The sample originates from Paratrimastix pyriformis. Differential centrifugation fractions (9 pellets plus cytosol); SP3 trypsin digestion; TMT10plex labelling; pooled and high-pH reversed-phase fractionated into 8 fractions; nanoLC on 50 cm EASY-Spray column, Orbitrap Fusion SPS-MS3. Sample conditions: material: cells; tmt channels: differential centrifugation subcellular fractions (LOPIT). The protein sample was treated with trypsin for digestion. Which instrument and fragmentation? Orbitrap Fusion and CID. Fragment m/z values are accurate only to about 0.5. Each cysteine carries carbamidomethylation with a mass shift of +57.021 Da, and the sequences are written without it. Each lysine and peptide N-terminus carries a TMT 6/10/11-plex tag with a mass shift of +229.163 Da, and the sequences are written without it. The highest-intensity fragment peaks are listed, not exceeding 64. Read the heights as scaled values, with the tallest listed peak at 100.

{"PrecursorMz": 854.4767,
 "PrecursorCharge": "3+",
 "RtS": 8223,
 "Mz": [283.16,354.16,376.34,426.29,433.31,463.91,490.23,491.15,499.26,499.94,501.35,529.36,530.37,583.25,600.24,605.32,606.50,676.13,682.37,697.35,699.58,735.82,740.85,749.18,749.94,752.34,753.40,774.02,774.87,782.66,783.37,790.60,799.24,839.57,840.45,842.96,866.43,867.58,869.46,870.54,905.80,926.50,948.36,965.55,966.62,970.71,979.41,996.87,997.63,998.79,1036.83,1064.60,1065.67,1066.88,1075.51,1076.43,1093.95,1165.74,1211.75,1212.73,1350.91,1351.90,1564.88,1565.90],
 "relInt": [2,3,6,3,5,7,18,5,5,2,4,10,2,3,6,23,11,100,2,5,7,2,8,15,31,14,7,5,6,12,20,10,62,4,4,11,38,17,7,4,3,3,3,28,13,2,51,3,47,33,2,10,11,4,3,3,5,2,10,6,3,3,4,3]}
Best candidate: VSLPATAGAPANAFVVNFDGGK (secure, 99%)
PTMs: only the fixed ones | Formula: C111[13C]8H187N27[15N]2O33 | Calculated mass: 2560.4055 Da | Error: +1.1 ppm | Bonds covered: 15 of 21 | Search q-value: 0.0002 | Measured neutral mass: 2560.408 Da
Fragment matches:
676.13 b13²⁺
799.24 b15²⁺
979.41 b18²⁺
997.63 b9
866.43 y6
998.79 b9 isotope
965.55 y7
605.32 y4
783.37 y13²⁺
490.23 y3
867.58 y6 isotope
749.18 b14²⁺
752.34 y5
966.62 y7 isotope
606.50 y4 isotope
1064.60 y8
1211.75 y9
529.36 b3
740.85 b14-H2O²⁺ or b14-NH3²⁺
753.40 y5 isotope
869.46 b7
376.34 y1
1212.73 y9 isotope
433.31 y2
774.02 y13-H2O²⁺
697.35 b5
491.15 y3 isotope
501.35 a3
1564.88 y13
839.57 b16-H2O²⁺
870.54 b7 isotope
583.25 b11²⁺
1565.90 y13 isotope
926.50 b8
1350.91 b13
1351.90 b13 isotope
1165.74 b11
530.37 b3 isotope